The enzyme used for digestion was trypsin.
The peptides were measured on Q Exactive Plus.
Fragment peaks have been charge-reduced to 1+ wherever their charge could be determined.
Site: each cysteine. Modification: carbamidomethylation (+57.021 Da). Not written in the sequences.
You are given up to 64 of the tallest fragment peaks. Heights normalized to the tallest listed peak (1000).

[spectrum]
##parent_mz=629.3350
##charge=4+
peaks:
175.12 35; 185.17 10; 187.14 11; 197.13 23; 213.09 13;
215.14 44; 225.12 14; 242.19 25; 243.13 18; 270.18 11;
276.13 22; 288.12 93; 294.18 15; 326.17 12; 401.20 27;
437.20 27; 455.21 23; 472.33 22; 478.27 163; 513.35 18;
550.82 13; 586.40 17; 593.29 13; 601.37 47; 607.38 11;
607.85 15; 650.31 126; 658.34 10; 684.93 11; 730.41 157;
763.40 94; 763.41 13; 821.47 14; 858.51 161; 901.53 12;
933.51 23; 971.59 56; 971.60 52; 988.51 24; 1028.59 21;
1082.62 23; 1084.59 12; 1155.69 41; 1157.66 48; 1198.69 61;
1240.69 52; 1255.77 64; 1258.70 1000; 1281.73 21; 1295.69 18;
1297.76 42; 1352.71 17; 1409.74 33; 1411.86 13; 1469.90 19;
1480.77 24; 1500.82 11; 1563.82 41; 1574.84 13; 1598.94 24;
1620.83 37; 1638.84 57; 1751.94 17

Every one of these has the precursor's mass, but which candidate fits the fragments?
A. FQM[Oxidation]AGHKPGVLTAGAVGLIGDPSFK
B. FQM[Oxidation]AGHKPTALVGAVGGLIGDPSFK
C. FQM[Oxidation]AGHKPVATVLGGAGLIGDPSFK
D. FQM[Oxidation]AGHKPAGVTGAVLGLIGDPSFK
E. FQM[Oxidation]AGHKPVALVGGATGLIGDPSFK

Candidate E. The matched b and y ions number 9 for A, 10 for B, 9 for C, 9 for D and 13 for E.

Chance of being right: 99%
Marked peaks:
  478.27 y4
  650.31 y6
  763.40 y7
  1638.84 b17
  1563.82 b16-H2O
  1620.83 b17-H2O
  1409.74 b14
  1480.77 b15
  933.51 y9
  276.13 b2
  1295.69 b12
  1352.71 b13
  1751.94 b18
  294.18 y2
  1574.84 b17-CH4SO
  593.29 y5
  270.18 internal-LVG